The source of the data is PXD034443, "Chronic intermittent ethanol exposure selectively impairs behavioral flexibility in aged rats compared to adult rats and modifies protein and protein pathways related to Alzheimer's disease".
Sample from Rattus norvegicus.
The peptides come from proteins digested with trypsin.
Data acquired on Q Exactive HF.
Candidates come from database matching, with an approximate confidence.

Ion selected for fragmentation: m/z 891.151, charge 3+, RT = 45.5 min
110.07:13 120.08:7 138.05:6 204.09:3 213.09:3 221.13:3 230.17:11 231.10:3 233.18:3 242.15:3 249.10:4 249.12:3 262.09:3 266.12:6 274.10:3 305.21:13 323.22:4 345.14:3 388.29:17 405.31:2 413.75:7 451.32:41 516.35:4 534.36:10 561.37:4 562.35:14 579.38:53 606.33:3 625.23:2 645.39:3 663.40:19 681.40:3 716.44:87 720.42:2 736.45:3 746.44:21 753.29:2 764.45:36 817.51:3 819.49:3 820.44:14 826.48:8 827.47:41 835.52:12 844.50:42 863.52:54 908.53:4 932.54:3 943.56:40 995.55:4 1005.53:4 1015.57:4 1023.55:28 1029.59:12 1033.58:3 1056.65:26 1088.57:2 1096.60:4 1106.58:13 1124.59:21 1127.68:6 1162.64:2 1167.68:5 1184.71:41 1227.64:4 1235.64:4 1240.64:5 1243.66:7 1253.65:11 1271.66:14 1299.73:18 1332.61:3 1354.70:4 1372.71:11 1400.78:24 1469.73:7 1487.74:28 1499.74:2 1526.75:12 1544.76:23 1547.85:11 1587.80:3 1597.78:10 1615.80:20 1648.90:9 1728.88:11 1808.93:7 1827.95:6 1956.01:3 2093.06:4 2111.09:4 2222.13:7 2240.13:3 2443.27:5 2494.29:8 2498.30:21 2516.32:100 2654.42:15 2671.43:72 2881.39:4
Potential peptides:
#1 [TMTpro]-KTETVC[Carbamidomethyl]TFTDGALVQHQK[TMTpro] (95%)
PTMs: a TMTpro tag on the N-terminus, carbamidomethylation on C6 and a TMTpro tag on K18; Elemental formula: C104[13C]14H193N27[15N]4O36S; Organism: Rattus norvegicus
Marked peaks:
110.07,H immonium
120.08,F immonium
213.09,TE-H2O internal
221.13,TF-CO internal
231.10,TE internal
242.15,GAL internal
249.12,TF internal
262.09,C[Carbamidomethyl]T internal
266.12,QH internal
274.10,TDG internal
305.21,whole tag
345.14,TDGA internal
405.31,a1
451.32,y1
516.35,b2-H2O
534.36,b2
561.37,y2-H2O
562.35,y2-NH3
579.38,y2
645.39,b3-H2O
663.40,b3
716.44,y3
736.45,a4
746.44,b4-H2O
764.45,b4
826.48,y4-H2O
827.47,y4-NH3
835.52,a5
844.50,y4
863.52,b5
943.56,y5
995.55,a6
1005.53,b6-H2O
1023.55,b6
1056.65,y6
1096.60,a7
1106.58,b7-H2O
1124.59,b7
1127.68,y7
1167.68,y8-NH3
1184.71,y8
1243.66,a8
1253.65,b8-H2O
1271.66,b8
1299.73,y9
1354.70,b9-H2O
1372.71,b9
1400.78,y10
1469.73,b10-H2O
1487.74,b10
1526.75,b11-H2O
1544.76,b11
1547.85,y11
1587.80,a12
1597.78,b12-H2O
1615.80,b12
1648.90,y12
1728.88,b13
1808.93,y13
1827.95,b14
1956.01,b15
2093.06,b16
2222.13,y17-NH3
2671.43,precursor